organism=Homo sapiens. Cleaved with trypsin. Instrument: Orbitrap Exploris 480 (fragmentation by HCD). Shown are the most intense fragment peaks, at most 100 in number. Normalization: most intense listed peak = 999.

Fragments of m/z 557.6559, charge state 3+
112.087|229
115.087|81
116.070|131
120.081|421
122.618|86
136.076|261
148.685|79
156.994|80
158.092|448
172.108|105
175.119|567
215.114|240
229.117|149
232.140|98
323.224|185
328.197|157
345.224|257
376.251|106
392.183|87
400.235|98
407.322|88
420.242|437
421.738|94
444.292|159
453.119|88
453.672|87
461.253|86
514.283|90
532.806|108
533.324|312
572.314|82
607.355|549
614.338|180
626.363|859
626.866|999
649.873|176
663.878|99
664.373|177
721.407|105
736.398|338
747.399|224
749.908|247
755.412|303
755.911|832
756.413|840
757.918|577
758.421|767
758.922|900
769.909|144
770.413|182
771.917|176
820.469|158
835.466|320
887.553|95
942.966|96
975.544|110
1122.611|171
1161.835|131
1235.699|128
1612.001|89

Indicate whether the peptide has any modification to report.
Yep: a TMTpro tag on the N-terminus.

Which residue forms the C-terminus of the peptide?
It is arginine (R).

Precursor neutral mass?
Neutral mass = 3 × (m/z − 1.00728) = 1669.946 Da.

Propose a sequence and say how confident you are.
1. [TMTpro]-DLFRVEYVIGR | 99%

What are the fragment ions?
626.866 = y10++ isotope, 626.363 = y10++, 175.119 = y1, 607.355 = y5, 158.092 = y1-NH3, 420.242 = b1, 120.081 = imm F, 736.398 = y6, 835.466 = y7, 533.324 = b2, 136.076 = imm Y, 345.224 = y3, 215.114 = y2-NH3, 112.087 = imm R-NH3, 614.338 = b7++, 444.292 = y4, 328.197 = y3-NH3, 532.806 = b6++, 663.878 = b8++, 232.140 = y2, 392.183 = internal VEY

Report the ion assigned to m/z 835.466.
The peak at m/z 835.466 comes from y7, that is, the last 7 residues (VEYVIGR), charge 1+.

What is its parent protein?
Coagulation factor XIII A chain (F13A1, P00488), residues 98 to 108.

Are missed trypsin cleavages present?
1, located after R4.